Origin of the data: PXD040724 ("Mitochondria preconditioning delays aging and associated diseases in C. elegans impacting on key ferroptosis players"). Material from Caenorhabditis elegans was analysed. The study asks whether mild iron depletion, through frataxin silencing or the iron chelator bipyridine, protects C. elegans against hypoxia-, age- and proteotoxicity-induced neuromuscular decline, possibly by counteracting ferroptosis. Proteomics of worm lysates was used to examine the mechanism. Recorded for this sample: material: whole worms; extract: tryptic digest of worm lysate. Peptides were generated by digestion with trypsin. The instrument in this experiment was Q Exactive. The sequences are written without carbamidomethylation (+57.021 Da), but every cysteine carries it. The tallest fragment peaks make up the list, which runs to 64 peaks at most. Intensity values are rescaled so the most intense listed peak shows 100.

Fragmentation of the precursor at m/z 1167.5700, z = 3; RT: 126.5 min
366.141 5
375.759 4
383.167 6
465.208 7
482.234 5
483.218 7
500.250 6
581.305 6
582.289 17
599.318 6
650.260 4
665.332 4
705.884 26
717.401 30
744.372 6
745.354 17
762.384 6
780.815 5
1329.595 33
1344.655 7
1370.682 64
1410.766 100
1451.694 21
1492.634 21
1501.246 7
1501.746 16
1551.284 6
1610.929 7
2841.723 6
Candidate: GNTQVVYPYLTESYSSSVDPPEKEIPVCTLK
Probability correct: 0.60
Precursor neutral mass: 3499.688 Da
Fragment assignments: 717.401 y6, 1410.766 y12, 705.884 y12^2+, 1451.694 y25^2+, 1501.246 y26^2+, 500.250 b5, 599.318 b6, 762.384 b7, 383.167 b4-H2O, 482.234 b5-H2O, 483.218 b5-NH3, 581.305 b6-H2O, 582.289 b6-NH3, 744.372 b7-H2O, 745.354 b7-NH3, 1501.746 y26^2+ iso1